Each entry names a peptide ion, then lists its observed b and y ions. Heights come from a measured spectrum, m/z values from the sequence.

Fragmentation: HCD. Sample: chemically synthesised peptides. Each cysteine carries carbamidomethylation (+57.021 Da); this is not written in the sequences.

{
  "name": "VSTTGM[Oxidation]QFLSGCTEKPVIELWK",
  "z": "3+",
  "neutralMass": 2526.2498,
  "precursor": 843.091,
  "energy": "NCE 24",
  "peakList": [[147.113,9,"y1"],[187.108,28,"b2"],[288.155,6,"b3"],[333.192,15,"y2"],[389.203,9,"b4"],[442.766,3,"y7^2"],[446.225,3,"b5"],[446.276,9,"y3"],[506.813,5,"y8^2"],[571.334,2,"y9^2"],[575.319,6,"y4"],[593.260,6,"b6"],[621.858,5,"y10^2"],[688.403,3,"y5"],[701.874,5,"y11^2"],[721.319,6,"b7"],[730.384,28,"y12^2"],[773.900,69,"y13^2"],[830.442,69,"y14^2"],[868.387,6,"b8"],[884.524,31,"y7"],[903.977,66,"y15^2"],[968.006,52,"y16^2"],[981.471,6,"b9"],[1012.619,5,"y8"],[1041.524,35,"y17^2"],[1070.034,100,"y18^2"],[1098.040,3,"b20^2"],[1120.558,62,"y19^2"],[1171.082,35,"y20^2"],[1214.598,18,"y21^2"],[1459.761,3,"y12"],[1546.793,3,"y13"]]
}

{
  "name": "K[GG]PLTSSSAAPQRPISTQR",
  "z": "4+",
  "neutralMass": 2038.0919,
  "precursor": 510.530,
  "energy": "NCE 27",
  "peakList": [[361.540,17,"y9^3"],[385.219,3,"y10^3"],[408.217,1,"b7^2"],[443.735,2,"b8^2"],[453.282,2,"b3"],[479.254,2,"b9^2"],[493.281,3,"y8^2"],[541.807,100,"y9^2"],[554.330,3,"b4"],[577.325,24,"y10^2"],[612.844,18,"y11^2"],[641.362,3,"b5"],[656.360,12,"y12^2"],[699.876,3,"y13^2"],[701.394,2,"y6"],[728.394,3,"b6"],[815.426,3,"b7"],[886.463,5,"b8"],[957.500,2,"b9"]]
}

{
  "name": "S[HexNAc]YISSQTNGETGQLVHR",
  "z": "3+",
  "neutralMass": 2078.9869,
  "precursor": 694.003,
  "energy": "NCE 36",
  "peakList": [[175.119,94,"y1"],[312.178,88,"y2"],[411.246,44,"y3"],[709.410,60,"y6"],[713.855,19,"y13^2"],[757.371,20,"y14^2"],[810.458,89,"y7"],[939.501,52,"y8"],[996.522,100,"y9"],[1110.565,92,"y10"],[1211.613,96,"y11"],[1339.671,17,"y12"],[1513.735,51,"y14"]]
}

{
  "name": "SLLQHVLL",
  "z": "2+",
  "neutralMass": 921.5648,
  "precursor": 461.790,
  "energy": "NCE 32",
  "peakList": [[132.102,67,"y1"],[201.123,100,"b2"],[245.186,24,"y2"],[290.166,7,"b5^2"],[314.207,7,"b3"],[481.313,40,"y4"],[579.325,50,"b5"],[609.372,19,"y5"],[678.393,61,"b6"],[722.456,36,"y6"],[791.477,13,"b7"]]
}

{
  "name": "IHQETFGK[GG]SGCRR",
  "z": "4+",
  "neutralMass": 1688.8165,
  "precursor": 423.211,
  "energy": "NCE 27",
  "peakList": [[175.119,3,"y1"],[251.150,15,"b2"],[254.629,1,"b4^2"],[293.152,5,"y6^3"],[305.153,5,"b5^2"],[312.159,3,"y7^3"],[318.156,7,"y5^2"],[361.182,8,"y8^3"],[379.209,8,"b3"],[394.865,2,"y9^3"],[439.225,19,"y6^2"],[467.735,100,"y7^2"],[508.251,16,"b4"],[526.251,17,"y12^3"],[541.270,68,"y8^2"],[591.793,9,"y9^2"],[609.299,12,"b5"],[656.315,4,"y10^2"],[720.344,3,"y11^2"]]
}